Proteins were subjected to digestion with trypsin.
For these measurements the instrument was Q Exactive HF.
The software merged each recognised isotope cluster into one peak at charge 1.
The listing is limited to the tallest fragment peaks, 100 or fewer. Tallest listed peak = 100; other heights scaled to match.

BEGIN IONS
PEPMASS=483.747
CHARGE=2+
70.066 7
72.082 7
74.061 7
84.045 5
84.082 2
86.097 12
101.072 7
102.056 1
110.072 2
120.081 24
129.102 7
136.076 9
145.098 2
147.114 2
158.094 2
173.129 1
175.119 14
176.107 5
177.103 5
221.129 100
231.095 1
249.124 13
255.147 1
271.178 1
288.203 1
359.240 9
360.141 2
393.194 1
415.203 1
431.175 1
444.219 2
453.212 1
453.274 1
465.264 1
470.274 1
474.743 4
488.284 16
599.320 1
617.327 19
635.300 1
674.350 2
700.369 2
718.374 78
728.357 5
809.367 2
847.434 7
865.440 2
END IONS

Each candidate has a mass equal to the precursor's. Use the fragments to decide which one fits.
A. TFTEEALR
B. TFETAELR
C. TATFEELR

Option A.

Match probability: 99%
Annotation: 74.061 a1; 84.045 imm(E-H2O); 86.097 imm(L/I); 102.056 imm(E); 120.081 imm(F); 158.094 y1-NH3; 175.119 y1; 221.129 a2; 249.124 b2; 271.178 y2-NH3; 288.203 y2; 359.240 y3; 360.141 internal TEE; 431.175 internal TEEA; 470.274 y4-H2O; 474.743 prec-H2O++; 488.284 y4; 599.320 y5-H2O; 617.327 y5; 700.369 y6-H2O; 718.374 y6; 847.434 y7-H2O; 865.440 y7